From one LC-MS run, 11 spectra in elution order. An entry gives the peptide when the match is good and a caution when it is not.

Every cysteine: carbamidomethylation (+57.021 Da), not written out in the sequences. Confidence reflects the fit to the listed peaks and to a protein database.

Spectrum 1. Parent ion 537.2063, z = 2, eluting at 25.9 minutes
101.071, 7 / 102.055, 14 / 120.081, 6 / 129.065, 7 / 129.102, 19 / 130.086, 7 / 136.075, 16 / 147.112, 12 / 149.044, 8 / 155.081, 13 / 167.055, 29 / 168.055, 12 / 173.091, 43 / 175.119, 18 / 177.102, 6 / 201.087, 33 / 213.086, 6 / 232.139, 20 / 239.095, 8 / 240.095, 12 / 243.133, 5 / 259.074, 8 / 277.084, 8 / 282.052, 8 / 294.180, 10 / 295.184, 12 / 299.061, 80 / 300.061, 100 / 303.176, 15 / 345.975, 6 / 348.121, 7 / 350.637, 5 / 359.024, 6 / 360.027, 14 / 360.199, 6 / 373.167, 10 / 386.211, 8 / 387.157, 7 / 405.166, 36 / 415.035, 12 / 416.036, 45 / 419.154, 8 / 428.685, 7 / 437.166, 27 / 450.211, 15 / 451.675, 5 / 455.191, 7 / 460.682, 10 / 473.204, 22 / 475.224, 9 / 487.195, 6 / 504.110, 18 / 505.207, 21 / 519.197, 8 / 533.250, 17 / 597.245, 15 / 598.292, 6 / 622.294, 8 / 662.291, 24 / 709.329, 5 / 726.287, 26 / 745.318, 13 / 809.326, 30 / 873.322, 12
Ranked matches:
  AEM(+15.99)EMM(+31.99)AGR (prob. 0.45)
  AEM(+15.99)EM(+31.99)MAGR (prob. 0.45)
Peak assignments under the best match: 173.091 a_2 | 405.166 y_7-CH4SO 2+ | 201.087 b_2 | 809.326 y_7-CH4SO | 437.166 y_7 2+ | 726.287 y_6 | 505.207 p-CH4SO 2+ | 232.139 y_2 | 175.119 y_1 | 303.176 y_3 | 597.245 y_5 | 102.055 immonium E | 873.322 y_7 | 348.121 b_3

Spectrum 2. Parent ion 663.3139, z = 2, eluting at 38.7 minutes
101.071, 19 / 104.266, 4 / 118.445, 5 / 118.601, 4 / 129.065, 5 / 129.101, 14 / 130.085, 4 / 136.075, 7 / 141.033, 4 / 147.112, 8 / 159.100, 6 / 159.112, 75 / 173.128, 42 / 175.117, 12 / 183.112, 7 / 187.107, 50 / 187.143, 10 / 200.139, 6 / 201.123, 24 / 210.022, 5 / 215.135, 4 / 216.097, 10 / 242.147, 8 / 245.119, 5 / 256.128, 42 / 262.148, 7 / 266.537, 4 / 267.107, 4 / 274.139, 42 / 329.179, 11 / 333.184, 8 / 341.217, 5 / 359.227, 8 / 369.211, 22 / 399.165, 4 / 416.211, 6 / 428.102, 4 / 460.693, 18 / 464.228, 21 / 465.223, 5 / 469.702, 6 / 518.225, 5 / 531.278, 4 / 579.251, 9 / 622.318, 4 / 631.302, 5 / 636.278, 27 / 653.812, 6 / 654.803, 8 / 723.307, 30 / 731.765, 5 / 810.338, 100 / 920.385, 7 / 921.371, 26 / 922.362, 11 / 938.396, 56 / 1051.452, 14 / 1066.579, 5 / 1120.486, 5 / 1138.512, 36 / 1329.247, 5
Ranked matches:
  SVSLQSSGDMASR at M+1 (prob. 0.99)
Peak assignments: 810.338 y_8 | 159.112 a_2 | 938.396 y_9 | 187.107 b_2 | 256.128 b_3-H2O | 274.139 b_3 | 173.128 int(SL-CO) | 1138.512 y_11 | 723.307 y_7 | 636.278 y_6 | 921.371 y_9-NH3 | 201.123 int(SL) | 369.211 b_4-H2O | 464.228 y_4 | 101.071 immonium Q | 460.693 y_9-H2O 2+ | 175.117 y_1 | 329.179 int(SLQ) | 216.097 int(QS) | 579.251 y_5 | 242.147 int(LQ) | 333.184 y_3 | 262.148 y_2 | 183.112 int(SL-H2O) | 920.385 y_9-H2O | 469.702 y_9 2+ | 416.211 int(SLQS)

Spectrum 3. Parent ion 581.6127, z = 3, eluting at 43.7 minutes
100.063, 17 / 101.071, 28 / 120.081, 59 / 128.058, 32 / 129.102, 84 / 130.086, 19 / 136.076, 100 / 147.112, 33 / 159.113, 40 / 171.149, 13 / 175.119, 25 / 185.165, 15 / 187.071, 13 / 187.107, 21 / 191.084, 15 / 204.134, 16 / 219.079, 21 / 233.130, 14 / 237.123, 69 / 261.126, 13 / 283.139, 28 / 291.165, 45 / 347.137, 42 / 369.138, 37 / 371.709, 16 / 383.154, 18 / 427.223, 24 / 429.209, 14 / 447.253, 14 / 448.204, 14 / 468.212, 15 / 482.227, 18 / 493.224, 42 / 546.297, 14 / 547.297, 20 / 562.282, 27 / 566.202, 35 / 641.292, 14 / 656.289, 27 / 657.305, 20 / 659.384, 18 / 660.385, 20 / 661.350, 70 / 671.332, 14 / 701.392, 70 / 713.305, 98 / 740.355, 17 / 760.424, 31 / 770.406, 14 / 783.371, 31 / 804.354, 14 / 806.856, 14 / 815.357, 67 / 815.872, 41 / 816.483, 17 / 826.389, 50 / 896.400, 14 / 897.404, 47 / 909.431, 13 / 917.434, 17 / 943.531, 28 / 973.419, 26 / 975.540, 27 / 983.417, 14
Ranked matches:
  IN(+0.98)GKQEVM(+15.99)IGYSDSGK (prob. 0.95)
Peak assignments: 136.076 immonium Y | 713.305 y_7 | 129.102 y_1-H2O | 826.389 y_8 | 291.165 y_3 | 493.224 y_5 | 147.112 y_1 | 101.071 immonium Q | 656.289 y_6 | 973.419 y_9 | 187.107 y_2-NH3 | 130.086 y_1-NH3 | 917.434 b_8 | 204.134 y_2 | 806.856 y_15-NH3 2+ | 671.332 b_6 | 770.406 b_7 | 429.209 int(N(+0.98)GKQ) | 909.431 y_9-CH4SO

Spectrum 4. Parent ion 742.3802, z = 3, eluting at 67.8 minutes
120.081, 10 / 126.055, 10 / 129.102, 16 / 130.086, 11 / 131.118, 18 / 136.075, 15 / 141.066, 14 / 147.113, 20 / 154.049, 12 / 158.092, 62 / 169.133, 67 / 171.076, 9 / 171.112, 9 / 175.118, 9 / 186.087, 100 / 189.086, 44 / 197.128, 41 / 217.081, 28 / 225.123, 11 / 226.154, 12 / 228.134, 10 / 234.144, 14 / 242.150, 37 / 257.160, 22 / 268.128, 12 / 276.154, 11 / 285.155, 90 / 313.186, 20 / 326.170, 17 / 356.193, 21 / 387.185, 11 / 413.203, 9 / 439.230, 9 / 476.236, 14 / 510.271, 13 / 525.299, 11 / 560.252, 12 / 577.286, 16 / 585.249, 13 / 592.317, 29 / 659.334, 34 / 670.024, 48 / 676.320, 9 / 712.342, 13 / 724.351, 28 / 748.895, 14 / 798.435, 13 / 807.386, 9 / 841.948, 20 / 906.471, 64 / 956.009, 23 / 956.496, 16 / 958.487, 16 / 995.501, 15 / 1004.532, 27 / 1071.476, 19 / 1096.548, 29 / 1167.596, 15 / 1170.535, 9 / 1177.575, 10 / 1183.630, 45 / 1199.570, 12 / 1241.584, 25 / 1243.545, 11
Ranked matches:
  SEPVESVAEIPKAEVPAQESK at M+1 (prob. 0.90)
Peak assignments: 906.471 y_17 2+ | 670.024 y_19 3+ | 1183.630 y_11 | 189.086 a_2 | 659.334 y_6 | 592.317 y_11 2+ | 217.081 b_2 | 1004.532 y_19 2+ | 956.009 y_18 2+ | 841.948 y_16 2+ | 147.113 y_1 | 326.170 int(EPV) | 958.487 y_9 | 129.102 y_1-H2O | 748.895 y_14 2+ | 234.144 y_2 | 798.435 y_15 2+ | 130.086 y_1-NH3 | 387.185 int(ESVA) | 525.299 int(PKAEV) | 413.203 b_4

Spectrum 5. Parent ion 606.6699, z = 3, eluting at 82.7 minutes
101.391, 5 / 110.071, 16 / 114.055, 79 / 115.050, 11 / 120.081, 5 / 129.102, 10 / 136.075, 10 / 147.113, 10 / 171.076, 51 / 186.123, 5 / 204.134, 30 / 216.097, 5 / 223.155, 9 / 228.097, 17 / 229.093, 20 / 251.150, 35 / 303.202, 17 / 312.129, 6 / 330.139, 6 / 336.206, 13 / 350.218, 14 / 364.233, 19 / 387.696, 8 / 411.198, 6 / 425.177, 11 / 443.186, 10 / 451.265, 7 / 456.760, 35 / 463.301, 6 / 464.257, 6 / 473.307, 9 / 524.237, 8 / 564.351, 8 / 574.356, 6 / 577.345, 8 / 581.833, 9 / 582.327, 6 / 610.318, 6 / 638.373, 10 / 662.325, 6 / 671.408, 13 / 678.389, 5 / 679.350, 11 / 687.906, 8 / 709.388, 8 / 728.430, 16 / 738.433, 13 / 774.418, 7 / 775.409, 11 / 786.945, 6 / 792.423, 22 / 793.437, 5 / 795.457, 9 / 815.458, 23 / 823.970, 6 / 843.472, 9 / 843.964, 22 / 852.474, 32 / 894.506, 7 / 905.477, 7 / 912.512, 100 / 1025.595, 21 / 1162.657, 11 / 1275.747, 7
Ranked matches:
  (+43.01)-AGGNTVLHLPSGPTGLVGK (prob. 0.85)
  none of these (prob. 0.15)
Peak assignments: 912.512 y_10 | 251.150 int(LH) | 456.760 y_10 2+ | 852.474 y_18 2+ | 204.134 y_2 | 815.458 y_9 | 843.964 y_18-NH3 2+ | 1025.595 y_11 | 229.093 b_3 | 364.233 int(LHL) | 303.202 y_3 | 110.071 immonium H | 728.430 y_8 | 350.218 int(VLH) | 671.408 y_7 | 738.433 y_15 2+ | 336.206 y_7 2+ | 1162.657 y_12 | 115.050 b_1 | 638.373 y_13 2+ | 129.102 y_1-H2O | 147.113 y_1 | 473.307 y_5 | 795.457 y_16 2+ | 581.833 y_12 2+ | 223.155 int(LH-CO) | 843.472 y_18-H2O 2+ | 687.906 y_14 2+ | 894.506 y_10-H2O | 451.265 int(TVLH) | 1275.747 y_13 | 463.301 int(VLHL) | 574.356 y_6 | 786.945 y_16-NH3 2+ | 330.139 int(GGNT) | 823.970 y_17 2+ | 216.097 int(NT) | 186.123 y_2-H2O

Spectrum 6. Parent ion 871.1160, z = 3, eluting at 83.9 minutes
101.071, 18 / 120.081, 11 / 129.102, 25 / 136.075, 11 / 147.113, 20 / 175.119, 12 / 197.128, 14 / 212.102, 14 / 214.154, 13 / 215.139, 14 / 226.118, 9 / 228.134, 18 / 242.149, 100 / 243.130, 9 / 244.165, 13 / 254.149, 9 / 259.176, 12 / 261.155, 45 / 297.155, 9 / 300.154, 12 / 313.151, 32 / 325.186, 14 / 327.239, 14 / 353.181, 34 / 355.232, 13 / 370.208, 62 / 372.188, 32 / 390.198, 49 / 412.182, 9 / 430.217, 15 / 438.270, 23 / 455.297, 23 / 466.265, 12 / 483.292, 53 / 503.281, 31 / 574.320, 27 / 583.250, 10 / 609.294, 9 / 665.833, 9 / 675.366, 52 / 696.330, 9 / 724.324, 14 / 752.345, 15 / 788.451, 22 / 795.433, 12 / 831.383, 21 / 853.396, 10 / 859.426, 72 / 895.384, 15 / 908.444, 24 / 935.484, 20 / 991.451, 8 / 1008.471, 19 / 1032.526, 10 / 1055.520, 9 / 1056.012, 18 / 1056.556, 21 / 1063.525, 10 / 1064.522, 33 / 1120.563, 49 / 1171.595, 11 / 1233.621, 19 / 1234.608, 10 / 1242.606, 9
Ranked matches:
  GAIQLPNTPAQDGNLGQM(+15.99)ITAIENK at M+1 (prob. 0.99)
Peak assignments: 242.149 b_3 | 370.208 b_4 | 483.292 b_5 | 675.366 y_6 | 1120.563 y_10 | 390.198 y_3 | 261.155 y_2 | 353.181 b_4-NH3 | 1064.522 y_20 2+ | 372.188 y_3-H2O | 313.151 int(PNT) | 503.281 y_4 | 574.320 y_5 | 129.102 y_1-H2O | 908.444 y_17 2+ | 455.297 a_5 | 788.451 y_7 | 147.113 y_1 | 935.484 y_8 | 1056.012 y_20-NH3 2+ | 228.134 int(NL) | 101.071 a_2 | 212.102 int(PN) | 325.186 int(LPN) | 197.128 int(IT-H2O) | 215.139 int(IT) | 355.232 int(IQL) | 214.154 a_3 | 466.265 b_5-NH3 | 795.433 b_8 | 1032.526 y_20-CH4SO 2+ | 583.250 int(PAQDGN) | 665.833 y_12-NH3 2+ | 297.155 int(PAQ) | 1055.520 y_20-H2O 2+ | 412.182 int(PAQD) | 609.294 int(PNTPAQ)

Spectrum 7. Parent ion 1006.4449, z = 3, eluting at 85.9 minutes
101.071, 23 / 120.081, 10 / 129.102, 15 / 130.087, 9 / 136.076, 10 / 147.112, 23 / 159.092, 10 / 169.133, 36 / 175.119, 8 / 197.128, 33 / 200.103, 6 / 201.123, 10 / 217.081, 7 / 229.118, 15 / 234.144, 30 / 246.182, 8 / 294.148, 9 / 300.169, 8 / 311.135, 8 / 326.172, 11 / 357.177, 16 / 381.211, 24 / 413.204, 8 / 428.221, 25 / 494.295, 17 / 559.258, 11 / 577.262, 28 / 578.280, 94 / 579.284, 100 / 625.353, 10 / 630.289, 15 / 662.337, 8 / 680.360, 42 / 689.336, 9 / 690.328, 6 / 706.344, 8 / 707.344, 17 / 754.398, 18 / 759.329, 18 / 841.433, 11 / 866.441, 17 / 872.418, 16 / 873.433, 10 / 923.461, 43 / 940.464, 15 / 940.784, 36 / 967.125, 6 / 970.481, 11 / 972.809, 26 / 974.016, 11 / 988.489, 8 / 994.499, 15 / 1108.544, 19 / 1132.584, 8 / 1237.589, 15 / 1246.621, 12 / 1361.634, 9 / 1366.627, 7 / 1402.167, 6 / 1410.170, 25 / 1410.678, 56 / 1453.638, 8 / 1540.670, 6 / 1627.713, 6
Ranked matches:
  VEQAMAELNDNSSSSSEENAGWGELFSK at M+1 (prob. 0.98)
Peak assignments: 923.461 y_8 | 680.360 y_6 | 234.144 y_2 | 428.221 b_4 | 381.211 y_3 | 101.071 immonium Q | 147.112 y_1 | 1108.544 y_10 | 759.329 b_7 | 866.441 y_7 | 494.295 y_4 | 357.177 b_3 | 872.418 b_8 | 1237.589 y_11 | 229.118 b_2 | 129.102 y_1-H2O | 994.499 y_9 | 630.289 b_6 | 559.258 b_5 | 201.123 a_2 | 159.092 immonium W | 120.081 immonium F | 130.087 y_1-NH3 | 1453.638 y_13 | 1366.627 y_12 | 1540.670 y_14 | 1627.713 y_15

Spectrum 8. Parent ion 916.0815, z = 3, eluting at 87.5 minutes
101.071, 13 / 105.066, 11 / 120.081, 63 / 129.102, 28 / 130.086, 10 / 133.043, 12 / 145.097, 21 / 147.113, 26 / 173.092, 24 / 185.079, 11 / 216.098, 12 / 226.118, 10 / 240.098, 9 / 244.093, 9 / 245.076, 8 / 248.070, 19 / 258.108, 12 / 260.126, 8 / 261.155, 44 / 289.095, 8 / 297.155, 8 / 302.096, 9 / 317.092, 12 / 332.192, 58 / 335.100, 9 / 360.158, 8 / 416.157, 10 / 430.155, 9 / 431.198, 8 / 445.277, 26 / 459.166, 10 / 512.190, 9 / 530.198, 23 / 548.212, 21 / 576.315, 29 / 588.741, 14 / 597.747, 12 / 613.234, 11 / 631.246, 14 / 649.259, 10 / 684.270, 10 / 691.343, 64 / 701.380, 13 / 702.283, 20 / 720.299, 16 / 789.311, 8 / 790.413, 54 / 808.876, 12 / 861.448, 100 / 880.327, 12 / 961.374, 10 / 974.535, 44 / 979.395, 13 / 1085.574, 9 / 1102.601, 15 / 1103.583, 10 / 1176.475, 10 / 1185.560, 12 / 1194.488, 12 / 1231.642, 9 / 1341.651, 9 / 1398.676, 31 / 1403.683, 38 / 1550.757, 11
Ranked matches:
  TASCGATACVNTFGDEQLAVDMLANK at M+2 (prob. 0.99)
Peak assignments: 861.448 y_8 | 691.343 y_6 | 120.081 immonium F | 332.192 y_3 | 790.413 y_7 | 974.535 y_9 | 261.155 y_2 | 1403.683 y_13 | 576.315 y_5 | 129.102 y_1-H2O | 147.113 y_1 | 445.277 y_4 | 173.092 b_2 | 530.198 b_6-H2O | 145.097 a_2 | 548.212 b_6 | 702.283 b_8-H2O | 248.070 int(SC) | 720.299 b_8 | 1102.601 y_10 | 631.246 b_7-H2O | 101.071 immonium Q | 979.395 b_10 | 258.108 int(EQ) | 880.327 b_9 | 1194.488 b_12 | 133.043 immonium C(cam) | 216.098 int(NT) | 1550.757 y_14 | 649.259 b_7 | 459.166 b_5-H2O | 130.086 y_1-NH3 | 1176.475 b_12-H2O | 240.098 int(EQ-H2O) | 430.155 int(GDEQ) | 1231.642 y_11 | 302.096 int(GDE) | 289.095 int(CGA) | 431.198 int(DMLA) | 360.158 int(DML) | 260.126 b_3 | 245.076 int(DE)

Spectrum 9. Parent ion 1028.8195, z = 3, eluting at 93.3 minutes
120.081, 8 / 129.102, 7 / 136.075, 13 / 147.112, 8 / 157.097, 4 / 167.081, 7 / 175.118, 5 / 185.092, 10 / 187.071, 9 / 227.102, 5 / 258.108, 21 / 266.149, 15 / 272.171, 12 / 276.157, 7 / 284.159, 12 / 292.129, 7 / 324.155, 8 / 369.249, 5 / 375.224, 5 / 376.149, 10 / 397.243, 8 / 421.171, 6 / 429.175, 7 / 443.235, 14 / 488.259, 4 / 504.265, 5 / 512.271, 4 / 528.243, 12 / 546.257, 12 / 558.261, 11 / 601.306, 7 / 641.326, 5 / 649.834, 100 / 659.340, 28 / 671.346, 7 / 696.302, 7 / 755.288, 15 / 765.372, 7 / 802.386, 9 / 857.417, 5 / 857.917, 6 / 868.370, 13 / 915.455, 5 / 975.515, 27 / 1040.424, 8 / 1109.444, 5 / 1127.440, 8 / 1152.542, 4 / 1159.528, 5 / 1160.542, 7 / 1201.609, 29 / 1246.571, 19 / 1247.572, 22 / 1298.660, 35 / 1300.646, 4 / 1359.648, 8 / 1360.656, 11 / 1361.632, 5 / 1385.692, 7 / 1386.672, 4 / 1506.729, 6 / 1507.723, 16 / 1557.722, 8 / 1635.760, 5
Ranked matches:
  FDPSVLPYDSYEIGDSPPEPINFEVEK at M+1 (prob. 0.90)
Peak assignments: 649.834 y_11 2+ | 1298.660 y_11 | 1201.609 y_10 | 659.340 b_6 | 975.515 y_8 | 755.288 int(PYDSYE) | 266.149 int(PSV-H2O) | 136.075 immonium Y | 284.159 int(PSV) | 528.243 b_5-H2O | 546.257 b_5 | 376.149 int(PYD) | 185.092 int(PS) | 147.112 y_1 | 120.081 immonium F | 324.155 int(PPE) | 397.243 int(PSVL) | 429.175 b_4-H2O | 276.157 y_2 | 1385.692 y_12 | 129.102 y_1-H2O | 601.306 y_10 2+ | 765.372 y_6 | 167.081 int(PS-H2O) | 504.265 y_4 | 641.326 b_6-H2O | 375.224 y_3 | 227.102 int(PE) | 488.259 y_8 2+ | 157.097 int(PS-CO)

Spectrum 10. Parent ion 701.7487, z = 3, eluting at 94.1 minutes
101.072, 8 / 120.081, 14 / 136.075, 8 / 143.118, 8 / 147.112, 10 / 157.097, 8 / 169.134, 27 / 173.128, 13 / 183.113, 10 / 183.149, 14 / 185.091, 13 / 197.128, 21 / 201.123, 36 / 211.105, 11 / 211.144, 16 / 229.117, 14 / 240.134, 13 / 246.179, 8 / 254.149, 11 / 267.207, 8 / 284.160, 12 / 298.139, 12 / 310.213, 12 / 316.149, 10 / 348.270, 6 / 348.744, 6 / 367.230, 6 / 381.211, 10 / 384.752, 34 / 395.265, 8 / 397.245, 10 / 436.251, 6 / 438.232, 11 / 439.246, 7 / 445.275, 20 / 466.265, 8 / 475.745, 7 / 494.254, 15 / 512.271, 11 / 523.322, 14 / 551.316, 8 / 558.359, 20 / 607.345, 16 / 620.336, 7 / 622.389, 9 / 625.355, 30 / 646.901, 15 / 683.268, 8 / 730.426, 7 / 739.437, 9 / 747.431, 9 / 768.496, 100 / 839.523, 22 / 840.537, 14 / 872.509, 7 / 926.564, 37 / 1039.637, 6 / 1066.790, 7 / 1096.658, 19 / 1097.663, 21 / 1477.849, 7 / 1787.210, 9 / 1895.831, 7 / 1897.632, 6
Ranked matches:
  EVSPVLPSPVGLSAPILAQVK at M+2 (prob. 0.99)
Peak assignments: 768.496 y_7 | 926.564 y_9 | 201.123 a_2 | 384.752 y_7 2+ | 625.355 b_6 | 169.134 int(PV-CO) | 839.523 y_8 | 1097.663 y_11 13C | 197.128 int(PV) | 445.275 y_4 | 558.359 y_5 | 1096.658 y_11 | 211.144 int(LP) | 607.345 b_6-H2O | 494.254 b_5-H2O | 646.901 y_13 2+ | 229.117 b_2 | 183.149 int(LP-CO) | 523.322 int(PILAQ) | 185.091 int(SP) | 298.139 b_3-H2O | 310.213 int(PVL) | 284.160 int(VSP) | 438.232 int(PSPVG) | 211.105 b_2-H2O | 254.149 int(PVG) | 512.271 b_5 | 147.112 y_1 | 381.211 int(PSPV) | 316.149 b_3 | 397.245 int(SPVL) | 622.389 int(PILAQV) | 157.097 int(VG) | 395.265 int(APIL) | 551.316 int(PSPVGL) | 101.072 immonium Q | 246.179 y_2 | 730.426 y_15-NH3 2+ | 1039.637 y_10 | 367.230 int(PVGL)

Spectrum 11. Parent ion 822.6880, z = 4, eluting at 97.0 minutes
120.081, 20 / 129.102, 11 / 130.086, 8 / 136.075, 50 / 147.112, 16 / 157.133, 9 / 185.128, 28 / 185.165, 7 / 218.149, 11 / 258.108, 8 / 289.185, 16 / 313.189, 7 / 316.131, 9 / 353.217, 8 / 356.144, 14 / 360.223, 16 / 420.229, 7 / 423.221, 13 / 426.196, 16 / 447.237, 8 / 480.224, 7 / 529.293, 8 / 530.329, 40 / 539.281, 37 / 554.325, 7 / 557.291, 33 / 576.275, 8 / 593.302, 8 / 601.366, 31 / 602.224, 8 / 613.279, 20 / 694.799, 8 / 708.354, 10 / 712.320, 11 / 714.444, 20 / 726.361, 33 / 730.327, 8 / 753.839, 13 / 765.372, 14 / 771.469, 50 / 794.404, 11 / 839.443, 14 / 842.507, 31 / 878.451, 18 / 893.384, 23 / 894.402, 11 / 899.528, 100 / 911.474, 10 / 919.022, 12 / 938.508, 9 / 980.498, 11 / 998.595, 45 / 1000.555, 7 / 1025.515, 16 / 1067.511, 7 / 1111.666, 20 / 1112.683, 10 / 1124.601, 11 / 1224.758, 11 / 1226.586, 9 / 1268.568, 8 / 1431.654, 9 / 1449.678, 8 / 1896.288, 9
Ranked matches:
  IAEGSVPASVSSSNYPEETGVIIVGAGLAGLAAAK at M+2 (prob. 0.99)
Peak assignments: 899.528 y_11 | 771.469 y_9 | 136.075 immonium Y | 998.595 y_12 | 530.329 y_6 | 539.281 b_6-H2O | 557.291 b_6 | 842.507 y_10 | 601.366 y_7 | 185.128 b_2 | 613.279 int(PEETGV) | 714.444 y_8 | 360.223 y_4 | 147.112 y_1 | 289.185 y_3 | 356.144 int(PEE) | 919.022 y_20 2+ | 1224.758 y_14 | 218.149 y_2 | 794.404 b_9-H2O | 129.102 y_1-H2O | 980.498 b_11-H2O | 911.474 b_10 | 157.133 a_2 | 529.293 a_6 | 130.086 y_1-NH3 | 1449.678 b_15 | 258.108 int(AEG) | 313.189 int(AGLA) | 1000.555 y_21 2+

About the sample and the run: Sample species: Marchantia polymorpha. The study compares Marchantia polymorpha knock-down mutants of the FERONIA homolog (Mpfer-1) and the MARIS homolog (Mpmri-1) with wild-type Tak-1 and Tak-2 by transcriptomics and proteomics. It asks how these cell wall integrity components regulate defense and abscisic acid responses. Conditions of this sample: run type: fraction series; material: thallus with rhizoids; pooled conditions: Tak-1, Tak-2, Mpfer-1, Mpmri-1; extract: strong cation exchange fractionation; fraction: SCX fraction 5. Proteolysis was carried out with trypsin. Run on Q Exactive Plus, fragmented with HCD.